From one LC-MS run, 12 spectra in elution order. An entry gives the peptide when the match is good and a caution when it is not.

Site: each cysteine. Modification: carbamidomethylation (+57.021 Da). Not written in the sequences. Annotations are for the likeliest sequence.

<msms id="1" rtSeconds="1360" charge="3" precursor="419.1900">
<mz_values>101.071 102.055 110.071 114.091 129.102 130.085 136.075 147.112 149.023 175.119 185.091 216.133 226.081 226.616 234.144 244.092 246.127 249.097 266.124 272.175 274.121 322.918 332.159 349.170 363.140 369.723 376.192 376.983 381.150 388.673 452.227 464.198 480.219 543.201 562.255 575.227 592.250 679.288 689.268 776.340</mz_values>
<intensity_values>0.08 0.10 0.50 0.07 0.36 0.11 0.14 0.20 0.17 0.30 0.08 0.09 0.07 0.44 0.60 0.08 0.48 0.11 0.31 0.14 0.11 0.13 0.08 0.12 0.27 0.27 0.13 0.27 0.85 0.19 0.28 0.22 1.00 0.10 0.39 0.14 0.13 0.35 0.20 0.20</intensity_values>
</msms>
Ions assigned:
y1 +K 147.112
y2 +S 234.144
y3 +D 349.170
y4 +D 464.198
y5 +Q 592.250
y6 +S 679.288
y7 +P 776.340
y7++ 388.673
b2 +HQ 266.124
b3 +D 381.150
b4 +V 480.219
y1-H2O 129.102
y1-NH3 130.085
y2-H2O 216.133
y5-NH3 575.227
b2-NH3 249.097
b3-H2O 363.140
a4 452.227
PS internal 185.091
QD internal 244.092
PSQDD internal 543.201
imm(Q) 101.071
imm(H) 110.071
Possible sequences:
#1 HQDVPSQDDSK (confidence 0.99)
Mods: none
Calculated monoisotopic mass: 1254.5477 Da
Measured neutral mass: 1254.548 Da

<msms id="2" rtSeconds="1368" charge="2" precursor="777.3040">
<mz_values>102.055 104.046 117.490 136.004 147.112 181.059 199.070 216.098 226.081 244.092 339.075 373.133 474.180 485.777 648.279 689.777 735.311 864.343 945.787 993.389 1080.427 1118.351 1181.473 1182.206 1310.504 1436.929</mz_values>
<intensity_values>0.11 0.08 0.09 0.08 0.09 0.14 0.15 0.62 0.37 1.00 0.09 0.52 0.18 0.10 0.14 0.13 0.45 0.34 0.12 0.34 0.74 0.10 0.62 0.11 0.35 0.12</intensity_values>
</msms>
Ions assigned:
y1 +K 147.112
y5 648.279
y6 +S 735.311
y7 +E 864.343
y8 +E 993.389
y9 +S 1080.427
y10 +T 1181.473
y11 +E 1310.504
b2 +NE 244.092
b3 +E 373.133
b4 +T 474.180
b2-H2O 226.081
a2 216.098
imm(E) 102.055
Possible sequences:
#1 NEETSEESQEDEK (confidence 0.99)
Mods: none
Calculated monoisotopic mass: 1552.6013 Da
Measured neutral mass: 1552.593 Da

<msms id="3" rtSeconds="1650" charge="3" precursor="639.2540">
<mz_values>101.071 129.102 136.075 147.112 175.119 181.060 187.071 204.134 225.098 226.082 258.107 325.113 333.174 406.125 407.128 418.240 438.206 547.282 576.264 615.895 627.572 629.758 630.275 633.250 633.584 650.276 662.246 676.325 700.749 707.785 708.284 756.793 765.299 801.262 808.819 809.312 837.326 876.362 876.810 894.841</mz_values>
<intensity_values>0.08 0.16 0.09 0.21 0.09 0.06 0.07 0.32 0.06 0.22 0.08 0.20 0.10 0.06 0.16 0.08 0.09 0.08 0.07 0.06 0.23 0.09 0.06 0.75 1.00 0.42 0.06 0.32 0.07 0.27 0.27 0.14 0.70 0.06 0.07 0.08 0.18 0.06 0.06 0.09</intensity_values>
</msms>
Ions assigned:
y1 +K 147.112
y2 +G 204.134
y3 +E 333.174
y5 +NE 576.264
y11++ 650.276
y12++ +D 707.785
y13++ +N[Deamidated] 765.299
y14++ +S 808.819
y15++ +G 837.326
y1-H2O 129.102
y13-NH3++ 756.793
b2-H2O 225.098
b2-NH3 226.082
b8-H2O 801.262
b16-NH3++ 876.810
a1 101.071
parent-H2O+++ 633.250
parent-NH3+++ 633.584
EG internal 187.071
imm(Y) 136.075
y12++ 13C 708.284
Possible sequences:
#1 QNGSN[Deamidated]DSDRYSDNEEGK (confidence 0.98)
Mods: deamidation on N5
Calculated monoisotopic mass: 1914.7464 Da
Measured neutral mass: 1914.740 Da

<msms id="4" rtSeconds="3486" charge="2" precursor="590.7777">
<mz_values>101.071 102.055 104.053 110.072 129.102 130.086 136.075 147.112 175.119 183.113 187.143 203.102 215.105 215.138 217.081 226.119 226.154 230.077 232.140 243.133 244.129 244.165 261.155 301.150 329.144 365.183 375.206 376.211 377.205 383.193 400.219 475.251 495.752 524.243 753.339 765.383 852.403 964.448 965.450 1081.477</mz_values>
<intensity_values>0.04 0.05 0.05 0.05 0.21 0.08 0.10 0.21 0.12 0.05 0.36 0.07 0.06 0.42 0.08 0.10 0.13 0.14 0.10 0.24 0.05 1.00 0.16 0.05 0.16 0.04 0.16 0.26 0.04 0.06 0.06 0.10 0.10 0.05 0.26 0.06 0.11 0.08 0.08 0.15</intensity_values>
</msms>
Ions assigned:
y1 +K 147.112
y2 +N 261.155
y4 +VD 475.251
y6 +YD 753.339
y7 +V 852.403
y9 +N[Deamidated]N 1081.477
b2 +VN[Deamidated] 215.105
b3 +N 329.144
y1-H2O 129.102
y1-NH3 130.086
y2-NH3 244.129
a3 301.150
imm(Y) 136.075
Possible sequences:
#1 VN[Deamidated]NVYDVDNK (confidence 0.95)
Mods: deamidation on N2
Calculated monoisotopic mass: 1179.5408 Da
Measured neutral mass: 1179.541 Da

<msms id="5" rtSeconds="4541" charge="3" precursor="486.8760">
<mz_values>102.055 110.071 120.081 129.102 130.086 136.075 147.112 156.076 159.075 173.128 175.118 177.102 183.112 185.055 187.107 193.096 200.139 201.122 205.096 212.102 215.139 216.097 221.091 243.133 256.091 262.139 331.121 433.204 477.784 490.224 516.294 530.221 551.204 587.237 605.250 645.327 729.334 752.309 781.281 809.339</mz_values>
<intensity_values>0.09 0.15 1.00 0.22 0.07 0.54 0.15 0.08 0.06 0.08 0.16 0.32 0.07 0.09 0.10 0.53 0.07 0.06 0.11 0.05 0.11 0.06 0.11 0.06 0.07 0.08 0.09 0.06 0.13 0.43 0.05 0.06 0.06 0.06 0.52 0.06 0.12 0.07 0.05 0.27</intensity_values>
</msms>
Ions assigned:
y1 +K 147.112
y2 +D 262.139
y4 +GN 433.204
y5 +G 490.224
y6 +D 605.250
y8 +GF 809.339
b2 +GY 221.091
b6 551.204
y1-H2O 129.102
y1-NH3 130.086
y6-H2O 587.237
a2 193.096
SA internal 159.075
GF-CO internal 177.102
GF internal 205.096
SAG internal 216.097
DSAG internal 331.121
imm(F) 120.081
imm(Y) 136.075
Possible sequences:
#1 GYDSAGVGFDGGNDK (confidence 0.99)
Mods: none
Calculated monoisotopic mass: 1457.6059 Da
Measured neutral mass: 1457.606 Da

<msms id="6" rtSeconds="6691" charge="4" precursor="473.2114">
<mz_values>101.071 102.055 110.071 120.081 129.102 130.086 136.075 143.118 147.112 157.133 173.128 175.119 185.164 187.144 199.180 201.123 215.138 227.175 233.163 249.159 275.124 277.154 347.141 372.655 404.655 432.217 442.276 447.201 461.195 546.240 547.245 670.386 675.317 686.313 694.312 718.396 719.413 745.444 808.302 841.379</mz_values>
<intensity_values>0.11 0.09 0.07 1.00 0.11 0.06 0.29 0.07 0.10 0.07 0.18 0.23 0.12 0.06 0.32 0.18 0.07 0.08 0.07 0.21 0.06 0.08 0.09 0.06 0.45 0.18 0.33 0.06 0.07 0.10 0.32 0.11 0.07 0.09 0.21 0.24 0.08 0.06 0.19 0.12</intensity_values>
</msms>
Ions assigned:
y1 +R 175.119
y3 +QE 432.217
y4 +D 547.245
y5 +F 694.312
y6 +F 841.379
b2 +HH 275.124
b5 +GDV 546.240
b6++ +M[Oxidation] 347.141
b7 +D 808.302
b7++ 404.655
b8++ +L 461.195
imm(Q) 101.071
imm(E) 102.055
imm(H) 110.071
imm(F) 120.081
Possible sequences:
#1 HHGDVM[Oxidation]DLQFFDQER (confidence 0.99)
Mods: oxidation on M6
Calculated monoisotopic mass: 1888.8162 Da
Measured neutral mass: 1888.816 Da

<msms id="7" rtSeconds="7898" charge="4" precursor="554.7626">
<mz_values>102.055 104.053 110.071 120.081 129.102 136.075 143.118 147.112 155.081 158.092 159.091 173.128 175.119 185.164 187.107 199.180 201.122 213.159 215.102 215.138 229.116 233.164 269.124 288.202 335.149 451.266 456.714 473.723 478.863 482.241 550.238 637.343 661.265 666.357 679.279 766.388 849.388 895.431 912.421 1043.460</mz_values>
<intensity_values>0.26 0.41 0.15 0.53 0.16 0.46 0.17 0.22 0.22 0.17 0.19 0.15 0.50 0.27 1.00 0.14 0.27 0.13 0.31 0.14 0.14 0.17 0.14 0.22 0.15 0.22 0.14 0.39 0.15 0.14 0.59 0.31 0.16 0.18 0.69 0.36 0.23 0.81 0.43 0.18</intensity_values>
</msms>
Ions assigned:
y1 +R 175.119
y2 +C 335.149
y4 +SQ 550.238
y5 +E 679.279
y7 +GI 849.388
y8++ +P 473.723
b7 666.357
b9 +MD 912.421
b9++ 456.714
b10 +M 1043.460
y1-NH3 158.092
y5-H2O 661.265
b2-H2O 155.081
GGPG internal 269.124
imm(E) 102.055
imm(M) 104.053
imm(H) 110.071
Possible sequences:
#1 TAIHTAAMDMLGGPGIESQCR (confidence 0.90)
Mods: only the fixed ones
Calculated monoisotopic mass: 2215.0184 Da
Measured neutral mass: 2215.021 Da

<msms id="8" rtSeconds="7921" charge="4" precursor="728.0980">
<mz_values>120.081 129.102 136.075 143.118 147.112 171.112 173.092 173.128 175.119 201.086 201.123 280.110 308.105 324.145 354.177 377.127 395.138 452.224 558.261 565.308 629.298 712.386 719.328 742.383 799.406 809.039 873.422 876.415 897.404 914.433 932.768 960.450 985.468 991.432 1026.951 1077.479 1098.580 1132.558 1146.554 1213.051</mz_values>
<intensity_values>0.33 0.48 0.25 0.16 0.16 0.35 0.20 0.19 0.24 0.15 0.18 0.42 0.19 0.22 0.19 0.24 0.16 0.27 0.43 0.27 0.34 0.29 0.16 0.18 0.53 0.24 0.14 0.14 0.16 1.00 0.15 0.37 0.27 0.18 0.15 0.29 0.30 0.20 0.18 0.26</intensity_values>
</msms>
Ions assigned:
y1 +R 175.119
y3 +NY 452.224
y4 +L 565.308
y6 +SF 799.406
y7 +N[Deamidated] 914.433
y8 +A 985.468
y16++ 991.432
y17++ +A 1026.951
y18++ +T 1077.479
y21++ +GTL 1213.051
y21+++ 809.039
y25+++ 932.768
b2 +LG 171.112
y7-NH3 897.404
b4-H2O 354.177
a2 143.118
TA internal 173.092
SI-CO internal 173.128
SI internal 201.123
imm(F) 120.081
imm(Y) 136.075
Possible sequences:
#1 LGNSIGTLTAHDRDEENTAN[Deamidated]SFLNYR (confidence 0.99)
Mods: deamidation on N20
Calculated monoisotopic mass: 2908.3587 Da
Measured neutral mass: 2908.363 Da

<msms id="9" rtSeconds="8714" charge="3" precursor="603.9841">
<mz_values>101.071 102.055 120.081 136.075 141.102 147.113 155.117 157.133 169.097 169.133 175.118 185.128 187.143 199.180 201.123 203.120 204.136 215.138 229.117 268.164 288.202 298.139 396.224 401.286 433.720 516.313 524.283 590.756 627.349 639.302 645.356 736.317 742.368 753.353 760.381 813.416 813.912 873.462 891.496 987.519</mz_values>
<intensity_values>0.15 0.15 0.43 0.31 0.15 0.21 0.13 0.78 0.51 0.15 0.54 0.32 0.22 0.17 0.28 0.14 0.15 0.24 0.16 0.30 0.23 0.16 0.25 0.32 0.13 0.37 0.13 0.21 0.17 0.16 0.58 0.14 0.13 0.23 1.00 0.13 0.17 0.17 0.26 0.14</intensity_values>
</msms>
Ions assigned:
y1 +R 175.118
y2 +I 288.202
y3 +L 401.286
y4 +D 516.313
y5 +E 645.356
y6 +D 760.381
y7 +L 873.462
b2 +AL 185.128
y5-H2O 627.349
y6-H2O 742.368
a2 157.133
PA-CO internal 141.102
PA internal 169.097
LD-CO internal 201.123
LD internal 229.117
PAV internal 268.164
PAVQ internal 396.224
PAVQQ internal 524.283
imm(Q) 101.071
imm(E) 102.055
Possible sequences:
#1 ALPAVQQN[Deamidated]NLDEDLIR (confidence 0.35)
#2 ALPAVQ[Deamidated]QNNLDEDLIR (confidence 0.25)
#3 ALPAVQQ[Deamidated]NNLDEDLIR (confidence 0.20)
#4 ALPAVQQNN[Deamidated]LDEDLIR (confidence 0.10)
Measured neutral mass: 1808.930 Da

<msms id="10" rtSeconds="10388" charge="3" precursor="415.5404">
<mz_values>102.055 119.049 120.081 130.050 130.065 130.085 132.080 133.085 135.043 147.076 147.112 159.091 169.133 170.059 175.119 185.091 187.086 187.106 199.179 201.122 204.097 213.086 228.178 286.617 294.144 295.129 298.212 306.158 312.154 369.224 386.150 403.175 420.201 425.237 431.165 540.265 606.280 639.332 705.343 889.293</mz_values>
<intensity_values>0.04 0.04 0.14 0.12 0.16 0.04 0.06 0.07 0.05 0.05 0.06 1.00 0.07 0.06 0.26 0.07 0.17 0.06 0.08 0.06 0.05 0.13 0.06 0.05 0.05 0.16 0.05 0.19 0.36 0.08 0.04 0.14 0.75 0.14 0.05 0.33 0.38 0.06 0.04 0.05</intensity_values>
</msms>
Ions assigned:
y1 +R 175.119
y2 +M 306.158
y3 +N 420.201
y4 +W 606.280
y5 +V 705.343
b2 +DP 213.086
b3 +V 312.154
b4 +L 425.237
b5 +D 540.265
b6 +V 639.332
y3-NH3 403.175
y4-NH3++ 295.129
b3-H2O 294.144
a2 185.091
imm(W) 159.091
Possible sequences:
#1 DPVLDVWNMR (confidence 0.99)
Mods: none
Calculated monoisotopic mass: 1243.6019 Da
Measured neutral mass: 1243.599 Da

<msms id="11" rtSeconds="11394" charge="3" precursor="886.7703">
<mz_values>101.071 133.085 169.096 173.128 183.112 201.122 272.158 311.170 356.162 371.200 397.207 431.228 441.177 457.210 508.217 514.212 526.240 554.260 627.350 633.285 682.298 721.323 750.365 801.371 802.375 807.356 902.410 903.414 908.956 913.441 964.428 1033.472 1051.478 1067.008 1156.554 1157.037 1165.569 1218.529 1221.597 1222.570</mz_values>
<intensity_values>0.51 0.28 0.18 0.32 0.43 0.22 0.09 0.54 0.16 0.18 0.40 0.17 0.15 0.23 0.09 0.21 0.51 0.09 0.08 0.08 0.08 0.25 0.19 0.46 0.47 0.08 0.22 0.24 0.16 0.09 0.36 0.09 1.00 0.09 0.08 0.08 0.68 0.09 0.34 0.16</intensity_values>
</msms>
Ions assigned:
y3 +HSK 371.200
y5 +FD 633.285
y7 +SS 807.356
y9 +PF 1051.478
y9++ 526.240
y11 +GL 1221.597
y17++ 908.956
y22++ 1165.569
b2 +VT 201.122
y9-H2O 1033.472
y22-H2O++ 1156.554
y22-NH3++ 1157.037
b2-H2O 183.112
b3-H2O 311.170
a2 173.128
PA internal 169.096
ALS internal 272.158
PTGEE internal 514.212
imm(Q) 101.071
Possible sequences:
#1 VTQPTGEEPALSNLGLPFSSFDHSK (confidence 0.90)
Mods: none
Calculated monoisotopic mass: 2657.2973 Da
Measured neutral mass: 2657.289 Da

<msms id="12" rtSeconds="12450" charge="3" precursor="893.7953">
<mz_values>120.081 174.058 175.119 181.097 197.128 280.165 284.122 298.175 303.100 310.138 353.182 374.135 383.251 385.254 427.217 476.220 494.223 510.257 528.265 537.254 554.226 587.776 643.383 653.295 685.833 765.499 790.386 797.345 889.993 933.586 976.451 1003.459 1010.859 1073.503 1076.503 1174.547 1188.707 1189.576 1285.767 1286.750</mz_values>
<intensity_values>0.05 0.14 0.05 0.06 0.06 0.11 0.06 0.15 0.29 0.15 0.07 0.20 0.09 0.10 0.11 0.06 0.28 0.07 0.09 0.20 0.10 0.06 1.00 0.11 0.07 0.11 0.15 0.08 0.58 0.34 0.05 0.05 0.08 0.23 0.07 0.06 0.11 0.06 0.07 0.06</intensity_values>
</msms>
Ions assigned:
y1 +R 175.119
y3 +PL 385.254
y7 765.499
y7++ 383.251
y9 +PA 933.586
y12 +PSA 1188.707
y13 +P 1285.767
y13++ 643.383
y18++ 889.993
b1 +[Acetyl]-M 174.058
b2 +E 303.100
b3 +A 374.135
b5-H2O 554.226
b6-H2O 653.295
VP internal 197.128
PTV-H2O internal 280.165
PTV internal 298.175
PPD internal 310.138
PPSA internal 353.182
PTVE internal 427.217
PPDPS internal 494.223
PTVET internal 528.265
Possible sequences:
#1 [Acetyl]-MEAPTVETPPDPSPPSAPAPALVPLR (confidence 0.90)
Mods: acetylation on the N-terminus
Calculated monoisotopic mass: 2678.3626 Da
Measured neutral mass: 2678.364 Da

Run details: Sample source (organism): Homo sapiens. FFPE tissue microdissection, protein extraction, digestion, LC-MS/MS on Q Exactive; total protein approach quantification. Sample details: material: colorectal tissue, microdissected cells (FFPE); clinical group: cancer. Cleaved with trypsin. Precursor fragmentation: HCD.